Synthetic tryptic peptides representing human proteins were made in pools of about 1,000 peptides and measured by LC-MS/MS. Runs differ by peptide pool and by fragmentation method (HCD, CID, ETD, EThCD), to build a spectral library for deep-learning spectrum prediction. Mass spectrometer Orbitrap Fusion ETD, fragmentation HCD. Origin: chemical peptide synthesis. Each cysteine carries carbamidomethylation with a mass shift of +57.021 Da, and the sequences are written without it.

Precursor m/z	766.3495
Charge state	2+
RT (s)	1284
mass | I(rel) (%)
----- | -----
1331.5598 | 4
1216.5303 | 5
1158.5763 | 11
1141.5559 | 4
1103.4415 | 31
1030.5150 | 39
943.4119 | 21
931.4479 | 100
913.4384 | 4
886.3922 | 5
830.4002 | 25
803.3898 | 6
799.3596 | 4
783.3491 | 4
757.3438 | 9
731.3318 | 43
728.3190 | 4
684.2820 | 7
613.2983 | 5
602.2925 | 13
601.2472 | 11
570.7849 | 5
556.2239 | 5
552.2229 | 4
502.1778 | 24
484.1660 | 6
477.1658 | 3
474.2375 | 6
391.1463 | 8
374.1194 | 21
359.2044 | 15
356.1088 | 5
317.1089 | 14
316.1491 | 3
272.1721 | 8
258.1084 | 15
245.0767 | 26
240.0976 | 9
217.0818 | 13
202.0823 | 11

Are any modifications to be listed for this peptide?
No reportable modification.

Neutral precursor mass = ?
From (m/z − 1.00728) × 2 we get 1530.684 Da.

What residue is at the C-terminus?
It is arginine (R).

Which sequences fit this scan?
{"DEEQVTVEQDSPR": 0.99}

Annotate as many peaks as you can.
272.1721 y2, 359.2044 y3, 602.2925 y5, 731.3318 y6, 830.4002 y7, 931.4479 y8, 1030.5150 y9, 1158.5763 y10, 245.0767 b2, 374.1194 b3, 502.1778 b4, 601.2472 b5, 913.4384 y8-H2O, 1141.5559 y10-NH3, 570.7849 y10-H2O++, 356.1088 b3-H2O, 484.1660 b4-H2O, 684.2820 b6-H2O, 783.3491 b7-H2O, 217.0818 a2, 757.3438 parent-H2O++, 240.0976 internal EQ-H2O, 258.1084 internal EQ

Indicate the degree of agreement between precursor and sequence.
theoretical_mz=766.3472; error=+3.0 ppm.

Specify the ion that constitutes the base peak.
The m/z 931.4479 peak is y8, meaning the last 8 residues (TVEQDSPR), charge 1+.

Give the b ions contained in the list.
b2, b3, b4 and b5.